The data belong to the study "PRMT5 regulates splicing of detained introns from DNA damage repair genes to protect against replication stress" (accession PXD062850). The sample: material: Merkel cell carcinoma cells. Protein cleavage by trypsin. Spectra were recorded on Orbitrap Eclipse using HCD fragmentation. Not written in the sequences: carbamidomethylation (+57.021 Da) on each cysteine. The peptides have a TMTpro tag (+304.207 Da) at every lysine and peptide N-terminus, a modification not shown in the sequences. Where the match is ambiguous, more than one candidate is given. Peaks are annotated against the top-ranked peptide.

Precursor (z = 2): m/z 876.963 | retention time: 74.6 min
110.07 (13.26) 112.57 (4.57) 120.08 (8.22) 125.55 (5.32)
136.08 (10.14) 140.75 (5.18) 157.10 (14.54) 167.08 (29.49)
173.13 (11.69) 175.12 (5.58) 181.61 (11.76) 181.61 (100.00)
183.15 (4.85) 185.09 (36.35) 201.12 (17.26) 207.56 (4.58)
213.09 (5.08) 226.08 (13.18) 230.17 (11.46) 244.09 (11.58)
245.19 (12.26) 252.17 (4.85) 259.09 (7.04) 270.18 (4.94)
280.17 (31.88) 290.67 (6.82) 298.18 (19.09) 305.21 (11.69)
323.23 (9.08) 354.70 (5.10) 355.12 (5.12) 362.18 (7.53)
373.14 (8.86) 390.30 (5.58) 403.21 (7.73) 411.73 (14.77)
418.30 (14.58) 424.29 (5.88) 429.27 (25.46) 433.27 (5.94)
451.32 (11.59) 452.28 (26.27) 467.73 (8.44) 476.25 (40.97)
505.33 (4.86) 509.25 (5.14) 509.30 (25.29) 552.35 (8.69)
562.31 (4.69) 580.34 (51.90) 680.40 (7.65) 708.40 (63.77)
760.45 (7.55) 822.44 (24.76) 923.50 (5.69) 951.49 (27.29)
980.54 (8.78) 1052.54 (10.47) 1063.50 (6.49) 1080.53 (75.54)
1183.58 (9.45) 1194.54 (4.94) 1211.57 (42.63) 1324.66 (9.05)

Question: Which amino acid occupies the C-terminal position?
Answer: L/I (leucine or isoleucine).

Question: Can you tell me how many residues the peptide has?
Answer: 13 residues.

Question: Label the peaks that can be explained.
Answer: 1080.53 b7, 708.40 b4, 580.34 b3, 1211.57 b8, 185.09 int. PS, 280.17 int. LPS-H2O, 167.08 int. PS-H2O, 951.49 b6, 452.28 b1, 429.27 y4, 509.30 b2, 822.44 b5, 298.18 int. LPS, 201.12 int. SI, 157.10 int. PS-CO, 226.08 int. NE-H2O, 245.19 y2, 173.13 int. SI-CO, 305.21 cleaved tag, 244.09 int. NE, 1052.54 a7, 1183.58 a8, 1324.66 b9, 373.14 int. NEE, 552.35 a3, 120.08 imm F, 680.40 a4, 259.09 int. EE, 1063.50 b7-NH3, 424.29 a1, 355.12 int. NEE-H2O, 1194.54 b8-NH3

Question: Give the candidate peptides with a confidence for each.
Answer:
- FGAQNEEMLPSIL (very strong, 99%)

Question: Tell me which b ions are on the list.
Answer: b1, b2, b3, b4, b5, b6, b7, b8 and b9.